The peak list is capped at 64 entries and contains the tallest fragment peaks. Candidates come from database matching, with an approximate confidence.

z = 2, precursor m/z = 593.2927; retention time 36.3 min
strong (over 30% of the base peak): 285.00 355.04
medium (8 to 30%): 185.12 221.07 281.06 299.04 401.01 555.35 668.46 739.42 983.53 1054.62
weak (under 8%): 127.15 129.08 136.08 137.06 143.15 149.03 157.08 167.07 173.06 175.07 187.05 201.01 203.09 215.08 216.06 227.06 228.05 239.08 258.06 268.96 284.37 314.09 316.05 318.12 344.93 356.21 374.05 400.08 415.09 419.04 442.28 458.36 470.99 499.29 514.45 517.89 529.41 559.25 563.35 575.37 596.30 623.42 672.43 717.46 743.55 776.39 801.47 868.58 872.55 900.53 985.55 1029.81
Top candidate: MADEAILQER(+10)
Confidence in the match: 0.99
Mods: a heavy SILAC label on R10 | Formula: C42[13C]6H82N10[15N]4O18S | Matched intensity: 20% | Taxon: Homo sapiens
Assignments: a2 at 175.07, y1 or b2-H2O at 185.12, b2 at 203.09, b3 at 318.12, y3 at 442.28, y4 at 555.35, y5 at 668.46, y6 at 739.42, y7 at 868.58, b8 at 872.55, y8 at 983.53, y9 at 1054.62

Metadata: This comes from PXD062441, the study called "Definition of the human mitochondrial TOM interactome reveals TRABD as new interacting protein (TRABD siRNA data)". This sample is of Homo sapiens origin. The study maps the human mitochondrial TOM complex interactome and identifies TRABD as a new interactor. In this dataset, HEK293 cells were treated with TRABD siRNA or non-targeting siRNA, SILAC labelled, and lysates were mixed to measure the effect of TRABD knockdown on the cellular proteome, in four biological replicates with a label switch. Experimental condition: strain: HEK293 Flp-In T-REx; material: whole cell lysate; medium: SILAC DMEM high glucose with 10% dialyzed FBS; time: 72 h after siRNA transfection; silac mix: TRABD siRNA versus non-targeting siRNA. The digesting enzyme was trypsin. Spectra from Orbitrap Ascend, fragmentation method HCD. Low-resolution MS/MS; allow 0.5 m/z on fragment masses.